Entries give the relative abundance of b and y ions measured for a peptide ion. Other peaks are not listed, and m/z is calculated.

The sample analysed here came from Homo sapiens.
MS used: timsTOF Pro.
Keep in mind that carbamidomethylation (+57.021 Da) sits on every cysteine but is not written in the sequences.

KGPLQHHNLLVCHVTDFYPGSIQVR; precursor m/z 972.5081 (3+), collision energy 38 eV
524.319;52 <b5>|659.383;36 <y6>
699.377;100 <b12(2+)>|756.436;54 <y7>
759.889;48 <y13(2+)>|767.907;82 <b13(2+)>
817.441;83 <b14(2+)>|1059.544;83 <y18(2+)>
1066.568;59 <y9>|1080.544;77 <b18(2+)>
1201.097;17 <b21(2+)>|1282.643;65 <y11>
1678.801;31 <y14>

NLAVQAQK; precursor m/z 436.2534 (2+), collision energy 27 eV
275.171;7 <y2>|299.171;55 <b3>
346.208;65 <y3>|474.267;84 <y4>
573.336;100 <y5>|644.373;87 <y6>
757.457;67 <y7>

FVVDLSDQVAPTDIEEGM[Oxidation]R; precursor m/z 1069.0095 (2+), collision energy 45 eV
461.239;61 <b4>|574.324;44 <b5>
637.261;14 <y5>|661.356;72 <b6>
750.345;39 <y6>|776.383;42 <b7>
865.372;19 <y7>|904.441;54 <b8>
1003.509;24 <b9>|1063.472;100 <y9>
1074.547;34 <b10>|1134.510;55 <y10>
1233.578;34 <y11>|1361.637;13 <y12>
1476.663;20 <y13>

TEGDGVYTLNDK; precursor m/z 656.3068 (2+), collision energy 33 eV
231.098;78 <b2>|262.140;71 <y2>
288.119;64 <b3>|376.183;58 <y3>
460.167;67 <b5>|489.267;66 <y4>
590.314;100 <y5>|753.378;97 <y6>
823.347;12 <b8>|852.446;84 <y7>
909.468;42 <y8>|1024.495;54 <y9>
1050.474;62 <b10>|1081.516;56 <y10>
1210.559;38 <y11>

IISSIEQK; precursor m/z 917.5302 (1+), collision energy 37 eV
404.214;74 <y3>|514.324;76 <b5>
604.330;100 <y5>|643.366;50 <b6>
691.362;71 <y6>|771.425;59 <b7>

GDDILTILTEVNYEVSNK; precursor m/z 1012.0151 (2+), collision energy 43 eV
348.188;53 <y3>|401.167;100 <b4>
447.256;53 <y4>|514.251;40 <b5>
576.299;88 <y5>|728.383;57 <b7>
739.362;44 <y6>|841.467;44 <b8>
853.405;47 <y7>|952.473;42 <y8>
1081.516;37 <y9>|1170.625;44 <b11>
1182.564;66 <y10>|1295.648;42 <y11>
1408.732;80 <y12>